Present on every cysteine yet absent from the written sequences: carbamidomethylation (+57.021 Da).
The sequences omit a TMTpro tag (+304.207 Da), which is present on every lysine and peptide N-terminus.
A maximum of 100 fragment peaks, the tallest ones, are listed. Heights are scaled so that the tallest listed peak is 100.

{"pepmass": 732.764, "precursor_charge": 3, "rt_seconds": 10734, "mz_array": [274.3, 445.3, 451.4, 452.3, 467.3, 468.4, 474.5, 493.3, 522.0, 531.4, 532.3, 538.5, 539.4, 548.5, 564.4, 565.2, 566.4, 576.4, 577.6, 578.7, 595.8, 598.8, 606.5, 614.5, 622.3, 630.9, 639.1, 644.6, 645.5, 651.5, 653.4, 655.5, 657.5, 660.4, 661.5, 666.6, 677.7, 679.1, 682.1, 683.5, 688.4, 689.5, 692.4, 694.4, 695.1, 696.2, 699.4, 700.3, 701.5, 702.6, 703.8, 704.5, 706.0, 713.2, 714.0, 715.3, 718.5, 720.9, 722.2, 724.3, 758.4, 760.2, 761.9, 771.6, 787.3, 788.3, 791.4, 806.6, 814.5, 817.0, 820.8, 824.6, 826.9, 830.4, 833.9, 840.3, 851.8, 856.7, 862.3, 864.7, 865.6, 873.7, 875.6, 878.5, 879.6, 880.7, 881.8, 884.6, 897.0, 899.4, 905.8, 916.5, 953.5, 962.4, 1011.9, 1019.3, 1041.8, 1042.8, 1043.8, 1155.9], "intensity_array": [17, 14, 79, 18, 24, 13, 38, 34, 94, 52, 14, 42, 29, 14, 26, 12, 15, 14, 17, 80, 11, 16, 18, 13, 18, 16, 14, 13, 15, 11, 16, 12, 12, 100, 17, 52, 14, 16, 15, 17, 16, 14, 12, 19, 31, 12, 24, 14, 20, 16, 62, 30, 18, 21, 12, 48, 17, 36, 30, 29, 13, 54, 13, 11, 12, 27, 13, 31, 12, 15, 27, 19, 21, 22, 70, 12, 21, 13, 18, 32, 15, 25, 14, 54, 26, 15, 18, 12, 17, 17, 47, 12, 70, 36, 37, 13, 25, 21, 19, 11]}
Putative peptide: ILILVEGIYSMEGSIVR, secure, 99%
PTMs: only the fixed ones
Formula: C94[13C]7H171N21[15N]2O28S
Calculated mass: 2195.2560 Da
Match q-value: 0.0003
From protein: Serine palmitoyltransferase 2 (SPTLC2, O15270)
Position in protein: 310-326
Residues whose order the peaks leave open: I1-I3, L4-V5, G7-I8, E12-G13
What each peak is: 274.3 y2; 474.5 y4; 531.4 y5 or b2; 578.7 b8(2+); 606.5 y11(2+); 644.6 b3; 660.4 y6; 661.5 y6 isotope; 703.8 b10(2+); 760.2 b11-18(2+); 791.4 y7; 833.9 b12(2+) or y15(2+); 856.7 b5; 862.3 b13(2+); 878.5 y8; 879.6 y8 isotope; 905.8 b14(2+); 962.4 b15(2+); 1011.9 b16(2+); 1155.9 b8

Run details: This sample is of Homo sapiens origin. Sample conditions: strain: Ramos; material: cells. Proteolysis: trypsin. Fragmentation | CID. MS2 resolution: low (0.5 m/z tolerance).